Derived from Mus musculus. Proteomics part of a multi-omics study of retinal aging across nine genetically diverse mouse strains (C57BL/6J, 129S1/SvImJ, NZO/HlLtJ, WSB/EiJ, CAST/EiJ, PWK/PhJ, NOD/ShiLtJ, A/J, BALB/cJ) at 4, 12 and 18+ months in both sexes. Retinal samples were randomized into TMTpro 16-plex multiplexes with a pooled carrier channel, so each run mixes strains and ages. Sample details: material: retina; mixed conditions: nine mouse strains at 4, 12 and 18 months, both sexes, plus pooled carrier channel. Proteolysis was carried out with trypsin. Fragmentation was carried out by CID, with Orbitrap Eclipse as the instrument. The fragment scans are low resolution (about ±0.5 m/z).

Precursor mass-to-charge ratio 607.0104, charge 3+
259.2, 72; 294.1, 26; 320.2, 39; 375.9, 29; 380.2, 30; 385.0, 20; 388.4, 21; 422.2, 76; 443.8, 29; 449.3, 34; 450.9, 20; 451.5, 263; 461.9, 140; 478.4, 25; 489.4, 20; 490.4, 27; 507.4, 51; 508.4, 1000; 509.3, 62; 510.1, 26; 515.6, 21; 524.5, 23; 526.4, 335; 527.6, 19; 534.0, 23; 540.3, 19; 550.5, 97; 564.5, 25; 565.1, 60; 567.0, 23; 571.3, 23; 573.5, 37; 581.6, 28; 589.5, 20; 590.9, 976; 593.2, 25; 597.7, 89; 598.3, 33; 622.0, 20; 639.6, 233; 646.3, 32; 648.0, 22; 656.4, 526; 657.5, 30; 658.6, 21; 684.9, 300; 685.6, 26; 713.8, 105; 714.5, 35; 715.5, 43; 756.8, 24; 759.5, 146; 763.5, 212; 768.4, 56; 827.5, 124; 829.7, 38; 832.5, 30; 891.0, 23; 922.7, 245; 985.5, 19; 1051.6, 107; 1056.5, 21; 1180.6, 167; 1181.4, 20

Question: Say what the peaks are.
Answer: y(1) = 451.5, y(2) = 508.4, y(3) = 639.6, y(4) = 768.4, y(5) 2+ = 449.3, b(3) = 646.3, b(4) = 759.5, b(5) = 922.7, b(5) 2+ = 461.9, b(6) = 1051.6, b(6) 2+ = 526.4, b(7) = 1180.6, b(7) 2+ = 590.9, b(8) 2+ = 656.4, b(9) 2+ = 684.9, y(2)-H2O = 490.4, y(2) iso1 = 509.3

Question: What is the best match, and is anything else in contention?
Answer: [TMTpro]-IIDLYEEMGK[TMTpro]
ID confidence: 99%
Other candidates: none found